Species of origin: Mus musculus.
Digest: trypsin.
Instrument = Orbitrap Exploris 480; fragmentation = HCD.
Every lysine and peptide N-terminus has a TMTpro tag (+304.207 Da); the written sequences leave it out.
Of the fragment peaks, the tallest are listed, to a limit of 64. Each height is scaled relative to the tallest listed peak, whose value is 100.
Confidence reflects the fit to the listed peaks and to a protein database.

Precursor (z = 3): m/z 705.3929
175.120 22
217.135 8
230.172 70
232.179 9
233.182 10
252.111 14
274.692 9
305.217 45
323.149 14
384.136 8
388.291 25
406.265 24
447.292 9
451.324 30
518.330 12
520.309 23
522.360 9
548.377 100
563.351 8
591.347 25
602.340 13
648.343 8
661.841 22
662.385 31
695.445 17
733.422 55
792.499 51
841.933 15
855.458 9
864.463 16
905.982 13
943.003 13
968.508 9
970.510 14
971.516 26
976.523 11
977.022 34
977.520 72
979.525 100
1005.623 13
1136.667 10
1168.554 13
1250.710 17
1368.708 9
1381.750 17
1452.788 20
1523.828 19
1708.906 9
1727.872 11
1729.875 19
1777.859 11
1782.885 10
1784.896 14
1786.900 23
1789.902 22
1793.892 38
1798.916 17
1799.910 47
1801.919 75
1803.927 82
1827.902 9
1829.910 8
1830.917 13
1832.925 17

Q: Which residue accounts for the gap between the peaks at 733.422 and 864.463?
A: For a gap of 131.041, the match is methionine (M), with residue mass 131.040.

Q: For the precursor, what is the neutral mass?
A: 2113.157 Da, which is the difference m/z − 1.00728 multiplied by 3.

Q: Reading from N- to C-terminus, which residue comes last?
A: Lysine (K)

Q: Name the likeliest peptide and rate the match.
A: TNAAAMNMGRPFPK [0.99]

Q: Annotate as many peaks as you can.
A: [(548.38, "y2+"), (733.42, "b5+"), (792.50, "y4+"), (305.22, "tag ion"), (662.39, "b4+"), (451.32, "y1+"), (591.35, "b3+"), (406.27, "b1+"), (520.31, "b2+"), (661.84, "b10++"), (1452.79, "y10+"), (1523.83, "y11+"), (1250.71, "y8+"), (695.45, "y3+"), (1381.75, "y9+"), (864.46, "b6+"), (1005.62, "y6+"), (1136.67, "y7+"), (274.69, "y2++"), (1708.91, "y13+"), (563.35, "a3+")]

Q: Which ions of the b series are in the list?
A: b1, b2, b3, b4, b5, b6 and b10.

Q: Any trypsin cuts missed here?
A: No, none.

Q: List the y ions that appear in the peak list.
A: y1, y2, y3, y4, y6, y7, y8, y9, y10, y11 and y13.